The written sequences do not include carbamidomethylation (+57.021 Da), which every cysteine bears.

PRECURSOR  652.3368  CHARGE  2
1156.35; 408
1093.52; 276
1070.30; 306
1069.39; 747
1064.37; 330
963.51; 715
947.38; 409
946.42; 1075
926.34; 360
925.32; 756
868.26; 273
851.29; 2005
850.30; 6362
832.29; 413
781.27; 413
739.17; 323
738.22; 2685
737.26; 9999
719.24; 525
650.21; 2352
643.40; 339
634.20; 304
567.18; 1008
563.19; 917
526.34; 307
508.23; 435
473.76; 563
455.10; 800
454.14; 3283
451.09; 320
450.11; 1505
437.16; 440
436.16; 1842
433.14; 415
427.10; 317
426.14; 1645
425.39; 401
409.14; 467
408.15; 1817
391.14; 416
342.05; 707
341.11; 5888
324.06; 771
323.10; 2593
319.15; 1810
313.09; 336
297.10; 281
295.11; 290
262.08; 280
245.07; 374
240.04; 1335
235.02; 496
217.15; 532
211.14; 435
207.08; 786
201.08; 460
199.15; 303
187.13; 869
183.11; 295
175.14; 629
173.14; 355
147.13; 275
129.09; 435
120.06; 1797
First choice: [Gln->pyro-Glu]-QQTLLSSLMGSR, probability 99%
Modifications: cyclisation to pyroglutamate on the N-terminus | Formula: C54H94N16O19S | Error: -0.9 ppm | Share of listed intensity explained: 73% | Cleavages seen: 10 of 11 | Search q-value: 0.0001 | Protein match: Double-strand break repair protein (mre11, Q9XYZ4) | Position in protein: 597-608 | Taxon: Drosophila melanogaster | Measured neutral mass: 1302.659 Da | Stretches of unproven order: Q1-Q2
Assigned peaks:
175.14  y1+
262.08  y2+
319.15  y3+
450.11  y4+
563.19  y5+
650.21  y6+
737.26  y7+
850.30  y8+
963.51  y9+
240.04  b2+
341.11  b3+
454.14  b4+
567.18  b5+
245.07  y2-NH3+
433.14  y4-NH3+
719.24  y7-H2O+
832.29  y8-H2O+
946.42  y9-NH3+
323.10  b3-H2O+
436.16  b4-H2O+
313.09  a3+
426.14  a4+
643.40  precursor-H2O++
451.09  y4+ M+1
455.10  b4+ M+1
738.22  y7+ M+1
851.29  y8+ M+1
947.38  y9-NH3+ M+1

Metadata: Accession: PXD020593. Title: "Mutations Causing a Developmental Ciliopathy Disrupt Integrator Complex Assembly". Organisms in this study: Drosophila melanogaster and Homo sapiens. Protein cleavage by trypsin. Instrument for these spectra: Orbitrap Fusion. Fragment masses are of low resolution, good to about 0.5 m/z.